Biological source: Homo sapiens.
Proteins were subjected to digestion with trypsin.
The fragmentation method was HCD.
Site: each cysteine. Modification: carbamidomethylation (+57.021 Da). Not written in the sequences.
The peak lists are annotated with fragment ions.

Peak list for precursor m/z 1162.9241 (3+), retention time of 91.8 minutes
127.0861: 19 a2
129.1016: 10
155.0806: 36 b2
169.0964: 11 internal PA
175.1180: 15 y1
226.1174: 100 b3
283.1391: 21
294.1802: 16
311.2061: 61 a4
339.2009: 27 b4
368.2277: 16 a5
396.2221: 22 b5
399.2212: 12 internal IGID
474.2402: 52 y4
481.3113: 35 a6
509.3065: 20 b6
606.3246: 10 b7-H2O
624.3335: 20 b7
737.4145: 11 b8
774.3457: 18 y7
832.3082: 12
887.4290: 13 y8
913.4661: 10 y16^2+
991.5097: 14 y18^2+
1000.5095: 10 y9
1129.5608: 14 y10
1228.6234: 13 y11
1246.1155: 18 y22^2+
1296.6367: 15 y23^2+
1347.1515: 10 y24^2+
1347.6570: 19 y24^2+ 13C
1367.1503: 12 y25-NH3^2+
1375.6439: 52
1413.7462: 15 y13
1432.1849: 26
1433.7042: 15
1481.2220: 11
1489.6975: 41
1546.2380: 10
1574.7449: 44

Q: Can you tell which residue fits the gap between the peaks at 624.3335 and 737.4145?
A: The gap amounts to 113.0810; the matching residue is leucine or isoleucine (L/I) at residue mass 113.0841.

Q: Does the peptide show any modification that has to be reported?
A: Modifications to report: none.

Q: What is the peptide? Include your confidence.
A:
- GPAIGIDLGTTYSCVGVFQHGKVEIIANDQGNR | 0.99